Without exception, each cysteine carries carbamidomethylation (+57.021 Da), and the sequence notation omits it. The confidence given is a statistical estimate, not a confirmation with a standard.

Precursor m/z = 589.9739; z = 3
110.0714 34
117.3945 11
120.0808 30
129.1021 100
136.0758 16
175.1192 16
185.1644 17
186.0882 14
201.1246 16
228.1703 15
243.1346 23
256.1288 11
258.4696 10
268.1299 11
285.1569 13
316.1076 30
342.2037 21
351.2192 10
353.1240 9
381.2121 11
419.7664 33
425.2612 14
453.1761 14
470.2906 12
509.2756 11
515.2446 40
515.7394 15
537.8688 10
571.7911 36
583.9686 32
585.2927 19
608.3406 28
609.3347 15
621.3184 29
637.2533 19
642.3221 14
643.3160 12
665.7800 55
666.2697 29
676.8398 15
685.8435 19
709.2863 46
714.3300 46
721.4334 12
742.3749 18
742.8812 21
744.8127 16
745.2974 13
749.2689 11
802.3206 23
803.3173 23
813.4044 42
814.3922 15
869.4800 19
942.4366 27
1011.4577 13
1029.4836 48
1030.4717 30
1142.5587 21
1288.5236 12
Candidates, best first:
1. QGVLEVLSEVECHLR, probability 99%
Elemental formula: C75H126N22O25S; Explained intensity: 49%; Bonds covered: 12 of 14; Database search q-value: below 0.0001; From protein: Nephrocystin-4 (NPHP4, O75161); Position in protein: 45-59; Order taken from the database: Q1-G2, H13-L14
Identified fragments:
- 110.0714: Imm-H
- 175.1192: y1
- 186.0882: b2
- 201.1246: internal-LS
- 243.1346: internal-LE
- 268.1299: b3-NH3
- 285.1569: b3
- 342.2037: internal-VLE
- 381.2121: b4-NH3
- 425.2612: y3
- 509.2756: b5-H2O
- 515.2446: y8++
- 571.7911: y9++
- 583.9686: prec-H2O+++
- 585.2927: y4
- 608.3406: b6-H2O
- 609.3347: b6-NH3
- 621.3184: y10++
- 676.8398: y11-H2O++
- 685.8435: y11++
- 714.3300: y5
- 721.4334: b7-H2O
- 742.3749: y12++
- 742.8812: y12++ 13C
- 813.4044: y6
- 942.4366: y7
- 1011.4577: y8-H2O
- 1029.4836: y8
- 1142.5587: y9

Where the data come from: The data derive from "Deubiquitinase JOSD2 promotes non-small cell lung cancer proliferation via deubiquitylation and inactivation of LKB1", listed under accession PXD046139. The specimen is from Homo sapiens. Experimental condition: material: cell lysate affinity pull-down. Proteins were subjected to digestion with trypsin. MS/MS on Q Exactive Plus, fragmentation by HCD.